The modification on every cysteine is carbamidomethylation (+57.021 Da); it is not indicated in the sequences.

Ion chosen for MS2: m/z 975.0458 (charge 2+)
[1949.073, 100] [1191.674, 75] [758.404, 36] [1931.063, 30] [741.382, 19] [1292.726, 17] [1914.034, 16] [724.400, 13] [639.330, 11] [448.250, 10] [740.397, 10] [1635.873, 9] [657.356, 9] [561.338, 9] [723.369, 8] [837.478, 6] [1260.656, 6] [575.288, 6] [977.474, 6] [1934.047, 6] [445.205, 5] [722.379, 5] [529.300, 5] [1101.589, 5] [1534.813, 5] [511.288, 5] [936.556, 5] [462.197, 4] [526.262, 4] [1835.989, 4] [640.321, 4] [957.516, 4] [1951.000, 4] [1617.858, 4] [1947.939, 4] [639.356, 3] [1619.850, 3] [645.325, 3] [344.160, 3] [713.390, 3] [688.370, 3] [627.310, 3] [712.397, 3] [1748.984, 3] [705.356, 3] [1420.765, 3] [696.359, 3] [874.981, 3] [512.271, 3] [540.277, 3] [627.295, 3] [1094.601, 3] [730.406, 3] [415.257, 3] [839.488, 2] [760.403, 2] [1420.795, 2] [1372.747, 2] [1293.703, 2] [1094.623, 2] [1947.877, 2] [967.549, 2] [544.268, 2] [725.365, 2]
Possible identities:
  ISLTNQTPGTVLYISVSR (prob. 99%)
Chemical formula: C86H145N23O28 | Theoretical neutral mass: 1948.0629 Da | Backbone bonds with an ion: 13 of 17 | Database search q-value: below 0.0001
Interpreted peaks:
[1949.073, 100][prec+] [1191.674, 75][y11+] [758.404, 36][b7+] [1931.063, 30][?] [741.382, 19][b7-NH3+] [1292.726, 17][y12+] [1914.034, 16][?] [724.400, 13][y6+] [639.330, 11][?] [448.250, 10][y4+] [740.397, 10][b7-H2O+] [1635.873, 9][y15+] [657.356, 9][b6+] [561.338, 9][y5+] [723.369, 8][?] [837.478, 6][y7+] [1260.656, 6][?] [575.288, 6][?] [977.474, 6][?] [1934.047, 6][?] [445.205, 5][internal TNQT] [722.379, 5][?] [529.300, 5][b5+] [1101.589, 5][?] [1534.813, 5][y14+] [511.288, 5][b5-H2O+] [936.556, 5][y8+] [462.197, 4][?] [526.262, 4][?] [1835.989, 4][y17+] [640.321, 4][b6-NH3+] [957.516, 4][?] [1951.000, 4][?] [1617.858, 4][y15-H2O+] [1947.939, 4][?] [639.356, 3][b6-H2O+] [1619.850, 3][?] [645.325, 3][?] [344.160, 3][internal TNQ] [713.390, 3][?] [688.370, 3][?] [627.310, 3][?] [712.397, 3][?] [1748.984, 3][y16+] [705.356, 3][?] [1420.765, 3][y13+] [696.359, 3][?] [874.981, 3][y16++] [512.271, 3][b5-NH3+] [540.277, 3][?] [627.295, 3][?] [1094.601, 3][b11-H2O+] [730.406, 3][a7+] [415.257, 3][b4+] [839.488, 2][?] [760.403, 2][?] [1420.795, 2][?] [1372.747, 2][?] [1293.703, 2][?] [1094.623, 2][y10+] [1947.877, 2][?] [967.549, 2][?] [544.268, 2][?] [725.365, 2][?]
Probable second peptide in the scan: SNM[+15.9949]LIISAGGNNDLLSIAK, charge 2, m/z 974.02; its peaks: 575.288 (b5+), 688.370 (b6+), 1101.589 (y11+), 1372.747 (y14+)

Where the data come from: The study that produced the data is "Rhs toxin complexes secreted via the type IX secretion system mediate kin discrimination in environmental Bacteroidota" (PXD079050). The sample under study is from Chryseobacterium nematophagum. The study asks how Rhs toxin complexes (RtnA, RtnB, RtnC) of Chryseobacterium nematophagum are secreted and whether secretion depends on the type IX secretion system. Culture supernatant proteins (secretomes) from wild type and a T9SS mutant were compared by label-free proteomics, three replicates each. Recorded for this sample: material: culture supernatant (secreted proteins); genotype: wild type; time: overnight culture; extract: TCA precipitation. Proteins were cut into peptides with trypsin. MS instrument: timsTOF HT.